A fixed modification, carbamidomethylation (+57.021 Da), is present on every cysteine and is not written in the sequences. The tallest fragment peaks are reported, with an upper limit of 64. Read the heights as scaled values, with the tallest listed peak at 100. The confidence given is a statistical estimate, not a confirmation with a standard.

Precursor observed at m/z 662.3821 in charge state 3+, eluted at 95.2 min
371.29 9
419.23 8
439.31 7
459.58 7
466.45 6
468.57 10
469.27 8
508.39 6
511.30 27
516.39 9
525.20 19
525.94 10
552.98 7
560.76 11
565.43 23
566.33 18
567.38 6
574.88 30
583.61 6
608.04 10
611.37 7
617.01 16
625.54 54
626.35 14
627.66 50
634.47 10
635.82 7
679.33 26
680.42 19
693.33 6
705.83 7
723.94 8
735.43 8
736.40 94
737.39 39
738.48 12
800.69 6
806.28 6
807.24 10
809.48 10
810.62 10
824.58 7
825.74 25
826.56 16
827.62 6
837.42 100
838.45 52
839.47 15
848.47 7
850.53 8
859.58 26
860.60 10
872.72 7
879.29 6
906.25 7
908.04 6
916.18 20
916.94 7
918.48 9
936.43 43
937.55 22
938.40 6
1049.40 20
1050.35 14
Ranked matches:
1. SK(+8)VDQIQEIVTGNPTVIK(+8) (0.99)
Modifications: a heavy SILAC label on K2 and a heavy SILAC label on K18
Formula: C74[13C]12H149N19[15N]4O29
Calculated mass: 1984.1176 Da
Intensity explained: 53%
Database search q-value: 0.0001
Protein's organism: Homo sapiens
Measured neutral mass: 1984.124 Da
Residues the ladder does not order: S1-Q7, E8-V10, G12-N13, P14-V16
Annotation:
419.23	y8++
516.39	b9-H2O++ or y10-H2O++
525.20	b9++ or y10++
565.43	y5
574.88	b10++
625.54	b11++
679.33	y6 or b6
736.40	y7
737.39	y7 13C
807.24	b7
837.42	y8
838.45	y8 13C
859.58	b16++
916.18	b17++
918.48	b8-H2O or y9-H2O
936.43	b8 or y9
1049.40	b9 or y10

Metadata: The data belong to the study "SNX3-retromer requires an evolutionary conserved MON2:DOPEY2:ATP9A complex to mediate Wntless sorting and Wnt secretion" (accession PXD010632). This one is from Homo sapiens. SILAC-labelled (light/medium/heavy) RPE-1 cells lysed in NP40 buffer; GFP nanotrap immunoisolation; pooled beads eluted in LDS buffer; SDS-PAGE separation; LC-MS/MS on LTQ Orbitrap Velos. Recorded for this sample: strain: RPE-1; material: cell lysate; extract: GFP nanotrap immunoprecipitation; silac channels: GFP (light), GFP-SNX3 (medium), GFP-SNX12 (heavy). Digested with trypsin. Measured on LTQ Orbitrap Velos (CID). MS2 resolution: low (0.5 m/z tolerance).